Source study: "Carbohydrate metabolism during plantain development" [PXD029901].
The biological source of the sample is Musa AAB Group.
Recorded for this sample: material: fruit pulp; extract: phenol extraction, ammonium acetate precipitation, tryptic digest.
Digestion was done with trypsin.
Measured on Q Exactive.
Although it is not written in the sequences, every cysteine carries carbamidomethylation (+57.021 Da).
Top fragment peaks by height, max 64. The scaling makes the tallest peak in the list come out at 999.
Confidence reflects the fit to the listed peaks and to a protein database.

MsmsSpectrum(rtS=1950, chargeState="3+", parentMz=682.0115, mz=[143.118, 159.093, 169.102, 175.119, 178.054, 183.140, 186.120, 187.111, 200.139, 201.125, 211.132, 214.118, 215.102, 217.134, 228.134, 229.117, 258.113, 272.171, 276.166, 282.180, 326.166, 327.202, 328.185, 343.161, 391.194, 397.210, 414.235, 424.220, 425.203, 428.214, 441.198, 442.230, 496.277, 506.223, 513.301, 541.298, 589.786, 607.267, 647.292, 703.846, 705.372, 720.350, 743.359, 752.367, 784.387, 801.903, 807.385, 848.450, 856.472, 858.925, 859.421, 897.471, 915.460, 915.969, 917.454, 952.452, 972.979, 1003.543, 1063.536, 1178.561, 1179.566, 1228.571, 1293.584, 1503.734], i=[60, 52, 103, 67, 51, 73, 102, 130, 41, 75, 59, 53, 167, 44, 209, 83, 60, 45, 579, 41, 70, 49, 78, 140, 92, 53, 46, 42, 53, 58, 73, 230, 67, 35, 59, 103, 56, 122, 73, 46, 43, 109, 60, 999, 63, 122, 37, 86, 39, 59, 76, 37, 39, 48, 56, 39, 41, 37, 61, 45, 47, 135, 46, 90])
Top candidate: VDLNVPLDDSQKITDDTR (confident)
Formula: C85H142N24O34 | Monoisotopic mass: 2043.0120 Da | Share of listed intensity explained: 76% | Bonds covered: 16 of 17 | Precursor neutral mass: 2043.013 Da | Order not shown by the fragments: S10-Q11
Matched peaks: y1 at 175.119; a2 at 187.111; internal-LN-CO at 200.139; internal-DL-CO at 201.125; internal-NV at 214.118; b2 at 215.102; internal-LN at 228.134; internal-DL at 229.117; y2 at 276.166; internal-LNV at 327.202; b3 at 328.185; internal-DLN at 343.161; y3 at 391.194; a4 at 414.235; b4-H2O at 424.220; b4-NH3 at 425.203; internal-PLDD at 441.198; b4 at 442.230; y4 at 506.223; a5 at 513.301; b5 at 541.298; y10^2+ at 589.786; y5 at 607.267; y11^2+ at 647.292; y12^2+ at 703.846; y6 at 720.350; y13-H2O^2+ at 743.359; y13^2+ at 752.367; y14^2+ at 801.903; y7 at 848.450; y15^2+ at 858.925; y15^2+ isotope at 859.421; y16^2+ at 915.460; y16^2+ isotope at 915.969; y17^2+ at 972.979; y9 at 1063.536; y10 at 1178.561; b11-NH3 at 1179.566; y11 at 1293.584; y13 at 1503.734